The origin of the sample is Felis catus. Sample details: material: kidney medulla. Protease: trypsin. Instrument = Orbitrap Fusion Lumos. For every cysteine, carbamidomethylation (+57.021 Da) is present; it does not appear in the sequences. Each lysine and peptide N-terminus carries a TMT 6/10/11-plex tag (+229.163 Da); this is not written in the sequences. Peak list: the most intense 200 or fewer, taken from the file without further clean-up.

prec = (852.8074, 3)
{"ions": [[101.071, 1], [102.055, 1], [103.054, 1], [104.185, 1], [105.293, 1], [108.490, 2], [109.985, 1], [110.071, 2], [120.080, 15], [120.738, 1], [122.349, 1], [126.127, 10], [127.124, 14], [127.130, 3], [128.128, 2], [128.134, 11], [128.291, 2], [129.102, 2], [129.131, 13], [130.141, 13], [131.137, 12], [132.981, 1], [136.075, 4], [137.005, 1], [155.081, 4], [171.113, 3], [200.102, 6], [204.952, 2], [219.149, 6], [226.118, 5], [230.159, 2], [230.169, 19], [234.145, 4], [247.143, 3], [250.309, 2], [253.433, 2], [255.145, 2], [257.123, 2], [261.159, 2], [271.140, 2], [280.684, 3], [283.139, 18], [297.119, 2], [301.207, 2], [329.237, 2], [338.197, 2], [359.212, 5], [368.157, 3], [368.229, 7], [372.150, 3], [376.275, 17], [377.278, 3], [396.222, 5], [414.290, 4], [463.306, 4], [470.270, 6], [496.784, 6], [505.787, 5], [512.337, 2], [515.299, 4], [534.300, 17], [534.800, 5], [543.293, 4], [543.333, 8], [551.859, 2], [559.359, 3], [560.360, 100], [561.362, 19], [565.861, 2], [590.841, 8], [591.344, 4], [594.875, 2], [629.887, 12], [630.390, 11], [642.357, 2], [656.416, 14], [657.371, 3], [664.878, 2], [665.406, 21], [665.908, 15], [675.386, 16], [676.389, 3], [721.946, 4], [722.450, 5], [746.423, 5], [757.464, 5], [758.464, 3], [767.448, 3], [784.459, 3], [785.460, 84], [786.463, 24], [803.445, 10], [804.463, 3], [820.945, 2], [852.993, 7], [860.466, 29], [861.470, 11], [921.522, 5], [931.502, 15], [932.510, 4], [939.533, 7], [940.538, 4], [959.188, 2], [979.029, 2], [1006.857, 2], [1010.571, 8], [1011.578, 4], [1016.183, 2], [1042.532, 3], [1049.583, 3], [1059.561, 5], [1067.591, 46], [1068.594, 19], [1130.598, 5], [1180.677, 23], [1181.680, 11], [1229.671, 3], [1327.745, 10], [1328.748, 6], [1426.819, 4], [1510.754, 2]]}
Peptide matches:
* ALELEPGAGLFVAQAGGADPSK 0.99
Monoisotopic mass: 2555.4001 Da | Error: +0.1 ppm | Explained intensity: 77% | Bond coverage: 20 of 21 | Taxon: Felis catus | Precursor neutral mass: 2555.400 Da | Order not fixed by the main ion series: P6-G7
Annotated peaks: 560.360 is y3; 785.460 is b5; 1067.591 is b9; 860.466 is y7; 786.463 is b5 M+1; 1180.677 is b10; 230.169 is cleaved tag; 561.362 is y3 M+1; 1068.594 is b9 M+1; 283.139 is int(PGAG); 376.275 is y1; 675.386 is y4; 120.080 is immonium F; 931.502 is y8; 656.416 is b4; 127.124 is tag reporter; 130.141 is tag reporter; 129.131 is tag reporter; 131.137 is tag reporter; 1181.680 is b10 M+1; 861.470 is y7 M+1; 128.134 is tag reporter; 803.445 is y6; 1327.745 is b11; 126.127 is tag reporter; 1010.571 is b8; 543.333 is b3; 939.533 is b7; 200.102 is int(AQ); 1328.748 is b11 M+1; 219.149 is int(FV-CO); 921.522 is b7-H2O; 396.222 is int(PGAGL); 1059.561 is y9; 1130.598 is y10; 226.118 is int(PGA); 757.464 is a5; 746.423 is y5; 155.081 is int(PG); 1011.578 is b8 M+1; 414.290 is b2; 463.306 is y2; 543.293 is int(PGAGLF); 1426.819 is b12; 932.510 is y8 M+1; 940.538 is b7 M+1; 1049.583 is b9-H2O; 1229.671 is y11; 127.130 is tag reporter; 377.278 is y1 M+1; 280.684 is y3++; 1042.532 is y9-NH3; 767.448 is b5-H2O; 171.113 is int(GL); 758.464 is a5 M+1; 676.389 is y4 M+1; 247.143 is int(FV); 657.371 is y4-H2O; 257.123 is int(QAG); 271.140 is int(AQA); 301.207 is b1; 338.197 is y4++; 261.159 is int(LF); 128.128 is tag reporter; 101.071 is immonium Q; 102.055 is immonium E